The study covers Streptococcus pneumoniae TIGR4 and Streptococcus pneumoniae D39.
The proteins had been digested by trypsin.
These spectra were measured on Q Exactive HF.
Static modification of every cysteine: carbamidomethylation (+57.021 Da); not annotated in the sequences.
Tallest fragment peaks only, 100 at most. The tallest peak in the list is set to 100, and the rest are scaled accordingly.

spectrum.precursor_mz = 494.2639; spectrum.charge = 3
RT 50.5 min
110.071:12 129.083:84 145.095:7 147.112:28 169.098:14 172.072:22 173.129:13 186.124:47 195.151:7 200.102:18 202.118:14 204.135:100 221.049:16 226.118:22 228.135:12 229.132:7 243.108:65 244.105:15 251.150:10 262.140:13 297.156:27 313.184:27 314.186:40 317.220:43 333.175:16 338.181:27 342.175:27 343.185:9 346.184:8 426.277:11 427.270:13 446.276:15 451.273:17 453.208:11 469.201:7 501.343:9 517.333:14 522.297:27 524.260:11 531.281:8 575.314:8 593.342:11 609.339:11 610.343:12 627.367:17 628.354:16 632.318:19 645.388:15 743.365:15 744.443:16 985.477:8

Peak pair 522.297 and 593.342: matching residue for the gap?
Observed 71.045, residue mass 71.037, matched to alanine (A).

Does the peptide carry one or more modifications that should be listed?
Modifications to report: none.

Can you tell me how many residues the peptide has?
Residues: 14.

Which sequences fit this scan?
SIHIAAQQGEIADK (prob. 0.99)

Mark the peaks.
147.11 (y1), 262.14 (y2), 333.18 (y3), 575.31 (y5), 632.32 (y6), 338.18 (b3), 451.27 (b4), 522.30 (b5), 593.34 (b6), 743.37 (y7-NH3), 173.13 (a2), 110.07 (Imm-H)